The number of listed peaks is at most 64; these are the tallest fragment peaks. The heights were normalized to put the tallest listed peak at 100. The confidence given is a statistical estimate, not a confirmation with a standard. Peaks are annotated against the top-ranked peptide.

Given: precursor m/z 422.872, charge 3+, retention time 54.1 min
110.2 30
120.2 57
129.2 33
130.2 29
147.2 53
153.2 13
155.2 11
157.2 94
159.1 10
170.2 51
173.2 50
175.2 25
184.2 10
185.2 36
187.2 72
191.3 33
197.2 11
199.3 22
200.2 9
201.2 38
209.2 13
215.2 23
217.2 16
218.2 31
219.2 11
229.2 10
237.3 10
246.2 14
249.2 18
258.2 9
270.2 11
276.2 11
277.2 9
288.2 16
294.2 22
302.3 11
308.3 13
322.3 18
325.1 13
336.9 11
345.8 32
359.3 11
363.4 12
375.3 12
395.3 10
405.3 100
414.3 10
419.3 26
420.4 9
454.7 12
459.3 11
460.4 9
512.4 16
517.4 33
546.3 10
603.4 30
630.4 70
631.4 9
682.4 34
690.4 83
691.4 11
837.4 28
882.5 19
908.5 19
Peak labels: y1-H2O+ (157.2) | y6+ (690.4) | immonium F (120.2) | y6++ (345.8) | a2+ (218.2) | y5+ (603.4) | immonium H (110.2) | y7+ (837.4) | y7++ (419.3) | y1+ (175.2) | y8+ (908.5) | y2+ (322.3) | b2+ (246.2) | y8++ (454.7) | b3+ (359.3) | y6+ M+1 (691.4) | y3+ (459.3) | y5++ (302.3) | b2-NH3+ (229.2) | y4+ (546.3)
Candidates:
- NMIAFSGSHFR	near certain, 99%
Chemical formula: C56H83N17O15S; Theoretical neutral mass: 1265.5975 Da; Backbone bonds with an ion: 9 of 10; Measured neutral mass: 1265.594 Da; Residues whose order the peaks leave open: N1-M2

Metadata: The sample is from Salmonella phage SPN3US. Conditions of this sample: material: cells; medium: M9CA medium with glucose. Proteins were proteolysed with trypsin. Analysis was carried out on Orbitrap Fusion Lumos. The fragment scans are low resolution (about ±0.5 m/z).